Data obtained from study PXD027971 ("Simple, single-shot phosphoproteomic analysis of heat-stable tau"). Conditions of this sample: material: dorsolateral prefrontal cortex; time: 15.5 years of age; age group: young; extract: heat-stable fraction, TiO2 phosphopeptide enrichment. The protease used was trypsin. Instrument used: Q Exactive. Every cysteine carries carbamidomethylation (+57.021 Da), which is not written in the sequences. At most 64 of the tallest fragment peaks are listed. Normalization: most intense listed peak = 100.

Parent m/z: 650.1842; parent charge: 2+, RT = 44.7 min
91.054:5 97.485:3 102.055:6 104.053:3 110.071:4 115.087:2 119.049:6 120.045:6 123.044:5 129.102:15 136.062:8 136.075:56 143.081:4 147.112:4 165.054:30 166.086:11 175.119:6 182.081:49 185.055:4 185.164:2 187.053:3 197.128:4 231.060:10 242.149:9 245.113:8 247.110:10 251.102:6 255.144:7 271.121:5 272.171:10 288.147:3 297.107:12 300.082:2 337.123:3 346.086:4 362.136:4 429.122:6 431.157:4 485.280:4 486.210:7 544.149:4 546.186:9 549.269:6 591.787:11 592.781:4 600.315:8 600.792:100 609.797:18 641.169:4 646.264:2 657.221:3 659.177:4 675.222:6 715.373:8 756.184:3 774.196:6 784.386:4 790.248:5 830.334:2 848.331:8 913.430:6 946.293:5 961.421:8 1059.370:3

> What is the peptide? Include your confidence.
VM[Oxidation]DS[Phospho]DEDDDY
Est. probability: 99%

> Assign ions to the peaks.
{"102.055": "immonium E", "104.053": "immonium M", "136.075": "immonium Y", "182.081": "y1", "247.110": "b2", "297.107": "y2", "346.086": "internal DDD", "362.136": "b3", "431.157": "b4-H3PO4", "546.186": "b5-H3PO4", "641.169": "precursor-H2O^2", "675.222": "b6-H3PO4", "790.248": "b7-H3PO4"}